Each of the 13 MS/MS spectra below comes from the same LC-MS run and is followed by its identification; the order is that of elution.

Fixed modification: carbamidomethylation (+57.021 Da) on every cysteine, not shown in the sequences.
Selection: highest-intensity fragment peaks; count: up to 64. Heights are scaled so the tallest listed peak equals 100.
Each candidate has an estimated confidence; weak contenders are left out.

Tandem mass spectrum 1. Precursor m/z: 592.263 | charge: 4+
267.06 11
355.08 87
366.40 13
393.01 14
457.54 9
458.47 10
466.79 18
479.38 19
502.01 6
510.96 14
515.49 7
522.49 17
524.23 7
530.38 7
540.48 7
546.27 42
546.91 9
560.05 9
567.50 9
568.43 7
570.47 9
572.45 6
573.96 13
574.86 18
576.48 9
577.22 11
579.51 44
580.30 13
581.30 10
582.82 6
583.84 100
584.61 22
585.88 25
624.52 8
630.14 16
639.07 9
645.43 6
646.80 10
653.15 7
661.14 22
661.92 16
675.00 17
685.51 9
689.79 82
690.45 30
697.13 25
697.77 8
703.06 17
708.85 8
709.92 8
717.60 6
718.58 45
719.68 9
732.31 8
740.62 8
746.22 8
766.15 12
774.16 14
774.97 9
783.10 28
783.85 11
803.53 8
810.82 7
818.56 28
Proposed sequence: RMQNNSAENETAEGEEKGESR
Match confidence: 90%
Protein match: Non-muscle caldesmon (Cald1, Q62736)
Fragment ions:
366.40,b6++
530.38,b4
546.27,y10++
576.48,y5
718.58,y13++
783.10,y14++
818.56,y15++

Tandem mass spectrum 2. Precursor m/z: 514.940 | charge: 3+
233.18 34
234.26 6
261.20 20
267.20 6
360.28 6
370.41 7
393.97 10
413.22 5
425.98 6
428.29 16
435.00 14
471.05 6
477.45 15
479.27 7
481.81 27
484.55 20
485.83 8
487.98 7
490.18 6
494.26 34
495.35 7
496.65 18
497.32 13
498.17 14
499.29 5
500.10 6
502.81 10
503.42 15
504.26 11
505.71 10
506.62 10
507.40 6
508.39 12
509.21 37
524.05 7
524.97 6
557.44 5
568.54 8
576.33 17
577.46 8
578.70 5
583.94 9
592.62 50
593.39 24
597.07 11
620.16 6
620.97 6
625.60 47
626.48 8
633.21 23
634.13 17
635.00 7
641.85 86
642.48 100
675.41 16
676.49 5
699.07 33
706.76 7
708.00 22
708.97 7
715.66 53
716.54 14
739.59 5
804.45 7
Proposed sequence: LFVHNKEVYHEK
Match confidence: 99%
Protein match: Procollagen-lysine,2-oxoglutarate 5-dioxygenase 2 (Plod2, Q811A3)
Fragment ions:
233.18,a2
261.20,b2
360.28,b3
370.41,b6++
413.22,y3
435.00,b7++
477.45,y11+++
484.55,b8++
497.32,b4
509.21,p-H2O+++
524.05,y8++
576.33,y4
577.46,y4 isotope
592.62,y9++
625.60,b10-H2O++
641.85,y10++
675.41,y5
676.49,y5 isotope
699.07,b11++
715.66,y11++
739.59,b6
804.45,y6

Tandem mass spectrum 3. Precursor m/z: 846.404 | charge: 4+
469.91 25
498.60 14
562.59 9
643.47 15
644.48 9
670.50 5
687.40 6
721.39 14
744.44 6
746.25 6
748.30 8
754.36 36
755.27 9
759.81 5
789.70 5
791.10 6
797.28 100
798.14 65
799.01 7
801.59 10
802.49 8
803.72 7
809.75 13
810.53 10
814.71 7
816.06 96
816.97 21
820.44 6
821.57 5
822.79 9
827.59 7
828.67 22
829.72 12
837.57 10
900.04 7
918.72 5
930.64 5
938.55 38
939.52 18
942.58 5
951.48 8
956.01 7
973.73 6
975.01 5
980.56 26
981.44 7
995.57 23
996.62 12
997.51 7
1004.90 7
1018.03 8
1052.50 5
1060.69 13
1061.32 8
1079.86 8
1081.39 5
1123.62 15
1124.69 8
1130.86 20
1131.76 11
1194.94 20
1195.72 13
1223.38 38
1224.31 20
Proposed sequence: GNSGEPGAPGNKGDTGAKGEPGPAGVQGPPGPAGEEGK
Match confidence: 90%
Protein match: Collagen alpha-1(I) chain (Col1a1, P02454)
Fragment ions:
469.91,y10++ or b11++
498.60,y11++
562.59,y12++ or b13++
687.40,y7
721.39,b25+++
744.44,y8
754.36,y25+++ or b26+++
801.59,y18++
816.06,y27+++ or b28+++
938.55,y10
939.52,y10 isotope
980.56,y33+++
995.57,y11
996.62,y11 isotope
1052.50,b24++
1060.69,b36+++
1123.62,y12 or b13
1130.86,y25++ or b26++
1194.94,b27++
1223.38,y27++ or b28++

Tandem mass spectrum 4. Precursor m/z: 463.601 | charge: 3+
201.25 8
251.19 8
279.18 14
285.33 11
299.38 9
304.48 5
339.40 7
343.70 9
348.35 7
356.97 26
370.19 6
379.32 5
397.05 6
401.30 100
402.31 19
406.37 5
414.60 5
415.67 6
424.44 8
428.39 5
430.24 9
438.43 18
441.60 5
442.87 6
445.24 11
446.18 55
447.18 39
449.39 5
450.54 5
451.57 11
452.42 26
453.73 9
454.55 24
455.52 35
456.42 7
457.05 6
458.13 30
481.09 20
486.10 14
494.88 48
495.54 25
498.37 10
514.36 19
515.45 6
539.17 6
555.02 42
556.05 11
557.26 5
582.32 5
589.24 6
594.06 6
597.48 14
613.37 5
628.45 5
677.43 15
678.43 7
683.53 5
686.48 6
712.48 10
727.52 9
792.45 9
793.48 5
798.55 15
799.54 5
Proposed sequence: KKGIAVDYLPER
Match confidence: 99%
Protein match: Prolyl 4-hydroxylase subunit alpha-1 (P4ha1, P54001)
Fragment ions:
299.38,b6++
356.97,b7++
401.30,y3
402.31,y3 isotope
438.43,b8++
446.18,y7++
486.10,b9-H2O++
494.88,b9++
498.37,b5
514.36,y4
515.45,y4 isotope
597.48,b6
677.43,y5
678.43,y5 isotope
712.48,b7
792.45,y6
793.48,y6 isotope

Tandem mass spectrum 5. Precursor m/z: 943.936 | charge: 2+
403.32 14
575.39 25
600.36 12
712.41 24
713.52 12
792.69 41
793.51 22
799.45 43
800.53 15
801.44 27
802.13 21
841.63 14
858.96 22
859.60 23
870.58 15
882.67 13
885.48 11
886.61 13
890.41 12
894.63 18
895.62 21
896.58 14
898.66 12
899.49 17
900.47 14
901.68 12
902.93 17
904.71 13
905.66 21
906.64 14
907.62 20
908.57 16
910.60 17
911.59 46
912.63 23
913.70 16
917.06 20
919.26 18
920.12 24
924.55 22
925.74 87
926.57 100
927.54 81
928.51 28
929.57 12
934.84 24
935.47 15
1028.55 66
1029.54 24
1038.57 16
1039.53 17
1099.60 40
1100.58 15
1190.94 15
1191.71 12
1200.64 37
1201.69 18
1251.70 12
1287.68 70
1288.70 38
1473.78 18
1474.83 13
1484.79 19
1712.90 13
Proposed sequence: AVDQWSTATGASHGDVER
Match confidence: 99%
Protein match: Galectin-3-binding protein (Lgals3bp, O70513)
Fragment ions:
403.32,y3
575.39,y5
600.36,b5
712.41,y6
713.52,y6 isotope
792.69,b16++ or y15-H2O++
799.45,y7
800.53,y7 isotope
801.44,y15++
858.96,y16++
859.60,b8
870.58,y8
927.54,y9
928.51,y9 isotope
1028.55,y10
1029.54,y10 isotope
1099.60,y11
1100.58,y11 isotope
1200.64,y12
1201.69,y12 isotope
1287.68,y13
1288.70,y13 isotope
1473.78,y14
1474.83,y14 isotope
1484.79,b15
1712.90,b17

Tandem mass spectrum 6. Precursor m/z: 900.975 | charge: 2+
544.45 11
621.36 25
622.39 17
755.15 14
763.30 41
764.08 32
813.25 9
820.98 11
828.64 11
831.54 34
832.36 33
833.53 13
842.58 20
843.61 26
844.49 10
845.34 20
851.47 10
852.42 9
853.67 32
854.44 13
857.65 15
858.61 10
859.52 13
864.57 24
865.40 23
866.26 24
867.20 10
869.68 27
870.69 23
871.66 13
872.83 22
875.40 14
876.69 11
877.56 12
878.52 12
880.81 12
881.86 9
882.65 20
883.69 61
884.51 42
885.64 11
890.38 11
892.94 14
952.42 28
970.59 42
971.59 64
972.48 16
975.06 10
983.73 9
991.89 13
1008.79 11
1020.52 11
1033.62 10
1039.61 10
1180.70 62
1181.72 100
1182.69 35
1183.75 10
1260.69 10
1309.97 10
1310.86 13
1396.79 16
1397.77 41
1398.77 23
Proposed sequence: YLKSEPIPETNEGPVK
Match confidence: 90%
Protein match: Protein disulfide-isomerase A3 (Pdia3, P11598)
Fragment ions:
621.36,b5
763.30,y14++
831.54,b7
970.59,y9
1039.61,b9-H2O
1180.70,y11
1396.79,y13

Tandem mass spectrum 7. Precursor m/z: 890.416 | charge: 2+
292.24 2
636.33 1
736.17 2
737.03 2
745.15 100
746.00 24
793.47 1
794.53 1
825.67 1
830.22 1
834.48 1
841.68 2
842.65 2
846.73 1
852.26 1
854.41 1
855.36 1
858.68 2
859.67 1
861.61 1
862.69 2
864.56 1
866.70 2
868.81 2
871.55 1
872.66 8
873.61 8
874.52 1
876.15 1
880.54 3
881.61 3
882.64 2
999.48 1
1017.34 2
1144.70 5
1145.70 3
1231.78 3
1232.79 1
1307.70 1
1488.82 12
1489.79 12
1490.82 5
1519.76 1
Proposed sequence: YQPCSPSTQEELVNK
Match confidence: 90%
Protein match: Elongation factor G, mitochondrial (Gfm1, Q07803)
Fragment ions:
292.24,b2
745.15,y13++
841.68,y7-H2O
842.65,y7-H2O isotope
881.61,p-H2O++
1144.70,y10
1145.70,y10 isotope
1231.78,y11
1232.79,y11 isotope
1488.82,y13
1489.79,y13 isotope
1519.76,b13

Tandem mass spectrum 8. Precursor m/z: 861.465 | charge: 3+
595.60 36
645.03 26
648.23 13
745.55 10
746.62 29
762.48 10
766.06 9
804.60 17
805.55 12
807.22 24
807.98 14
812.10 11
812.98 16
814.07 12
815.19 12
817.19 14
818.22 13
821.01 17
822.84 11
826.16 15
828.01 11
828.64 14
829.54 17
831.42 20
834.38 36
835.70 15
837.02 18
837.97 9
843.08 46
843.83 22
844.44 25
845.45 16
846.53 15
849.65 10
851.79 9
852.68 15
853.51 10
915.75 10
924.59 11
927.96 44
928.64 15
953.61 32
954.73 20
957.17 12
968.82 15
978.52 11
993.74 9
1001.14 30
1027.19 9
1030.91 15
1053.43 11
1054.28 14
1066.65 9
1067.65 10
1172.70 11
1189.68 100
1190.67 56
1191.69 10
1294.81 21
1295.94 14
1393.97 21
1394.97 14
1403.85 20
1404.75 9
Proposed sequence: RLVGQGATAVLLDVPNSEGETEAKK
Match confidence: 90%
Protein match: 3-hydroxyacyl-CoA dehydrogenase type-2 (Hsd17b10, O70351)
Fragment ions:
595.60,y11++
645.03,y12++
648.23,b13++
762.48,y7
953.61,b10
954.73,b10 isotope
978.52,y9
1066.65,b11
1189.68,y11
1190.67,y11 isotope
1294.81,b13
1295.94,b13 isotope
1393.97,b14
1394.97,b14 isotope

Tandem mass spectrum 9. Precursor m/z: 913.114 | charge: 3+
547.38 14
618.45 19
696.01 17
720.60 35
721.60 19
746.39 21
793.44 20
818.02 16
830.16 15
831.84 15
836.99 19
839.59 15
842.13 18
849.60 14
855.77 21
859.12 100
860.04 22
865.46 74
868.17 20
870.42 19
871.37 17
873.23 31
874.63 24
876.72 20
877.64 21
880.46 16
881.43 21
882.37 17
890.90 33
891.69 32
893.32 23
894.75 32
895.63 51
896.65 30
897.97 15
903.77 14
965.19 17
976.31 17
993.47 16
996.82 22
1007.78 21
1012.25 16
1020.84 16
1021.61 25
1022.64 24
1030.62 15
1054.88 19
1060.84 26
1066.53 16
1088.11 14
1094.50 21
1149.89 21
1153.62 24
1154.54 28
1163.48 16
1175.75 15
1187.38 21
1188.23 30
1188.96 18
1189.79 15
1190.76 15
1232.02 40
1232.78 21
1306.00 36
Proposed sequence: KFFQEEVIPYHEEWEKAGEVSR
Match confidence: 90%
Protein match: Long-chain specific acyl-CoA dehydrogenase, mitochondrial (Acadl, P15650)
Fragment ions:
547.38,y5
618.45,y6
746.39,y7
859.12,y14++
965.19,y16++
1021.61,b8
1060.84,b16++
1232.02,y20++

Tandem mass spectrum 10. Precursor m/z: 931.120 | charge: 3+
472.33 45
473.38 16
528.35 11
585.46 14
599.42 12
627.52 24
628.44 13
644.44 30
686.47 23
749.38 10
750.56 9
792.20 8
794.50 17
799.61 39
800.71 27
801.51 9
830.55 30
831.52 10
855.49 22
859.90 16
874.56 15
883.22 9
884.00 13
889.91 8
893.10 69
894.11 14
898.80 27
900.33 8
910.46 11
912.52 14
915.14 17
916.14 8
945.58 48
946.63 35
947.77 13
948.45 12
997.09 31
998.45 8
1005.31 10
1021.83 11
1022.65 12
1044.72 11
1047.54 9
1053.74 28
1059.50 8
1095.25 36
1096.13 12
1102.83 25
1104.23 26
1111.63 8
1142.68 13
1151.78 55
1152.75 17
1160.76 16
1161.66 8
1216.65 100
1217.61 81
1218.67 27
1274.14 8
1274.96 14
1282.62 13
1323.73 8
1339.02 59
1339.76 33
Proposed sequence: MKPIEEGLEDDDEVFVPVSPAHQLP
Match confidence: 99%
Fragment ions:
599.42,b5
644.44,y6-H2O
749.38,y7
883.22,y16++
893.10,b24+++
915.14,b16-H2O++
945.58,y9
946.63,y9 isotope
1044.72,y10
1142.68,b10
1339.02,b24++

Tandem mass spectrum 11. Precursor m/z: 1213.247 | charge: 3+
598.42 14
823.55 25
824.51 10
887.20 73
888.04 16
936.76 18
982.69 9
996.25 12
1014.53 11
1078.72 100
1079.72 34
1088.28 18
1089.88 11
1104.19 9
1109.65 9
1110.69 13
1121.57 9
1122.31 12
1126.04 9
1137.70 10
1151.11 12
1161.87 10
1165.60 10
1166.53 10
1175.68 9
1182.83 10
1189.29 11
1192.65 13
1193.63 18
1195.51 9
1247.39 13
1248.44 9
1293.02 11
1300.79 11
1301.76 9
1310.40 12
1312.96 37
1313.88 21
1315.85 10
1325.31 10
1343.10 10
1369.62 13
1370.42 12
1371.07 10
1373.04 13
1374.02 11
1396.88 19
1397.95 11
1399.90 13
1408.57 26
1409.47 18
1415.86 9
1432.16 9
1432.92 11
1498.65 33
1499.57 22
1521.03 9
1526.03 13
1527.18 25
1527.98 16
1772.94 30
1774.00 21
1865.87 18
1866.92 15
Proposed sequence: TGDSGPAGPPGPPGPPGPPGPPSGGYDFSFLPQPPQEK
Match confidence: 90%
Protein match: Collagen alpha-1(I) chain (Col1a1, P02454)
Fragment ions:
598.42,y5
823.55,y7
936.76,y8
996.25,y18++
1121.57,y21++
1247.39,y24++
1300.79,y11-NH3
1301.76,y11-NH3 isotope
1373.04,y27++
1396.88,b17
1397.95,b17 isotope
1408.57,b31++
1415.86,y12-NH3
1432.92,y12
1498.65,y30++
1521.03,b33++
1527.18,y31++

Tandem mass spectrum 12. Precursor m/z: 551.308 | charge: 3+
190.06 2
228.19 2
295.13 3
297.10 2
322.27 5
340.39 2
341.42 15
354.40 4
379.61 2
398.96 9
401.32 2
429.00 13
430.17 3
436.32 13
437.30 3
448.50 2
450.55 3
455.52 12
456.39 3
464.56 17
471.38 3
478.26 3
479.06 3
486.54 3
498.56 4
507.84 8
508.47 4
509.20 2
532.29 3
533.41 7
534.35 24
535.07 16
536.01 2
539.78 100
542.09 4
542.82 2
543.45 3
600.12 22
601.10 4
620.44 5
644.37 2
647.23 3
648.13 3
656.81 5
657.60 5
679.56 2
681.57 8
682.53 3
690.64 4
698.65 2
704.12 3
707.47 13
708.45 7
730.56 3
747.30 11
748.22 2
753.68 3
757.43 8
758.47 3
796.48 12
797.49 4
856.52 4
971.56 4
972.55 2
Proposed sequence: MGLVDQLVDPLGPGIK
Match confidence: 90%
Protein match: Trifunctional enzyme subunit alpha, mitochondrial (Hadha, Q64428)
Fragment ions:
341.42,y7++
398.96,y8++
401.32,b4
429.00,b8++
448.50,y9++
471.38,y5
535.07,b10++
644.37,b6
681.57,y7
682.53,y7 isotope
757.43,b7
758.47,b7 isotope
796.48,y8
797.49,y8 isotope
856.52,b8
971.56,b9
972.55,b9 isotope

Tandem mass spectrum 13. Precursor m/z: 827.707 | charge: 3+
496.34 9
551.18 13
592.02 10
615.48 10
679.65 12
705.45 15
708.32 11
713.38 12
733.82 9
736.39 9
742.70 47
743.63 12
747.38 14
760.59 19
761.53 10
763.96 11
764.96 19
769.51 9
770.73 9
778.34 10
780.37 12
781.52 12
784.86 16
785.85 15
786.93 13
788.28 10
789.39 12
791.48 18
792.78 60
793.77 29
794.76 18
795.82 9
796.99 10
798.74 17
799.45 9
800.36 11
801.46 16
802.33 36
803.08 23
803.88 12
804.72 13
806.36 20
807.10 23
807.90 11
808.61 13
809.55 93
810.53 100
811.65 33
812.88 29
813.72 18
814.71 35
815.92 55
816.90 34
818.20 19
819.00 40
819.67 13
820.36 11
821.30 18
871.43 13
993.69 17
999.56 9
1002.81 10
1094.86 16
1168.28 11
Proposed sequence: FAMEPEEFDSDALQEFVMAFK
Match confidence: 90%
Protein match: Protein disulfide-isomerase A4 (Pdia4, P38659)
Fragment ions:
496.34,y4
871.43,y7
999.56,y8

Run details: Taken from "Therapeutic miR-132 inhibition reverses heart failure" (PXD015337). The sample was taken from Rattus norvegicus. Conditions of this sample: material: neonatal rat cardiomyocytes, membrane protein fraction. The protein sample was treated with trypsin for digestion. Spectra were acquired on Orbitrap Fusion Lumos. The fragment scans are low resolution (about ±0.5 m/z).